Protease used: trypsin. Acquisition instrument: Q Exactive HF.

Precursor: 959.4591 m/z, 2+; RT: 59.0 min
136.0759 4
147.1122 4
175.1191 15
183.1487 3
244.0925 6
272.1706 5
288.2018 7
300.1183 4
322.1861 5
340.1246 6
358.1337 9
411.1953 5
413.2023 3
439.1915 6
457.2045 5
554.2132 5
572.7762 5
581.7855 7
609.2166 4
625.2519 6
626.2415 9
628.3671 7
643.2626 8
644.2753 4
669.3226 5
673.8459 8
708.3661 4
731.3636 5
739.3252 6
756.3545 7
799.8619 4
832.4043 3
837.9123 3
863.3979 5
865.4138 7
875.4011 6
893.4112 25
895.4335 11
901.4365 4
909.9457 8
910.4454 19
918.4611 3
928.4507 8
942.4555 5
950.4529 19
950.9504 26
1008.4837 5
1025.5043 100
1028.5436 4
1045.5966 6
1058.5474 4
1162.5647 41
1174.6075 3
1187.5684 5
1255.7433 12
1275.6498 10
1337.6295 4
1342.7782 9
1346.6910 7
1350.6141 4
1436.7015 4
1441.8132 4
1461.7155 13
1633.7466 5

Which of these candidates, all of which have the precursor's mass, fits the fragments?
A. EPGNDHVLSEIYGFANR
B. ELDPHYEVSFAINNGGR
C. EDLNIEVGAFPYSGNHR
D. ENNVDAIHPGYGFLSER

Choice D, ENNVDAIHPGYGFLSER. Matches among the b and y ions: 1 for A, 1 for B, 1 for C and 18 for D.

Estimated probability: 99%
Labelled peaks: y1 +R (175.1191); y6 (708.3661); y8 +GY (928.4507); y9 +P (1025.5043); y10 +H (1162.5647); y10^2+ (581.7855); y11 +I (1275.6498); y12 +A (1346.6910); y12^2+ (673.8459); y13 +D (1461.7155); y13^2+ (731.3636); y15^2+ +NV (837.9123); b2 +EN (244.0925); b3 +N (358.1337); b4 +V (457.2045); b6 +DA (643.2626); b7 +I (756.3545); b8 +H (893.4112); y8-18 (910.4454); y9-17 (1008.4837); y10-18^2+ (572.7762); b3-18 (340.1246); b4-18 (439.1915); b6-18 (625.2519); b6-17 (626.2415); b7-17 (739.3252); b8-18 (875.4011); b16-18^2+ (863.3979); a8 (865.4138); precursor-18^2+ (950.4529); precursor-17^2+ (950.9504); int AIH (322.1861); Y immonium (136.0759)